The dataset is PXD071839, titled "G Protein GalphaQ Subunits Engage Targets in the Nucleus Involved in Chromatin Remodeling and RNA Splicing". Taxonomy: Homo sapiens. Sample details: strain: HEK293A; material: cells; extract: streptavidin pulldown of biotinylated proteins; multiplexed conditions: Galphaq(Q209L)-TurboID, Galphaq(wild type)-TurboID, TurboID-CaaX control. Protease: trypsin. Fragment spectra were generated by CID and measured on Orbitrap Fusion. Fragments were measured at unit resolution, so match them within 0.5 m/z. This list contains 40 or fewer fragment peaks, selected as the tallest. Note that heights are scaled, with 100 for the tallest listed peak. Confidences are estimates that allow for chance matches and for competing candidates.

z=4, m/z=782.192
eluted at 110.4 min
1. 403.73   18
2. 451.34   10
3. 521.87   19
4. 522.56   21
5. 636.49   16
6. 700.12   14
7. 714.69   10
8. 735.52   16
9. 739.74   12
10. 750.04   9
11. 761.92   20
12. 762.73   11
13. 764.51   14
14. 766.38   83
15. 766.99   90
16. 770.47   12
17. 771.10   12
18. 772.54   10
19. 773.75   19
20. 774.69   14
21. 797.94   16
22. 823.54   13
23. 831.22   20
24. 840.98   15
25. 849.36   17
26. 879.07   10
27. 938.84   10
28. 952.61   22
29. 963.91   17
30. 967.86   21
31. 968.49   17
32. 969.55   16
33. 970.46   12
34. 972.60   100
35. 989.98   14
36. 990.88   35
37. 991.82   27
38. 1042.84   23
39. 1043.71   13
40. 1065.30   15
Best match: [TMTpro]-M[Oxidation]K[TMTpro]LPQFGISTPGSDLH[Carbamidomethyl]VNAK[TMTpro]
Reliability: medium
Peak annotations: y1 at 451.34; y2 at 522.56; y3 at 636.49; y4 at 735.52; y10++ at 700.12; y14++ at 879.07; y15++ at 952.61; y17++ at 1065.30; b8++ at 770.47; y6 or b14++ at 1042.84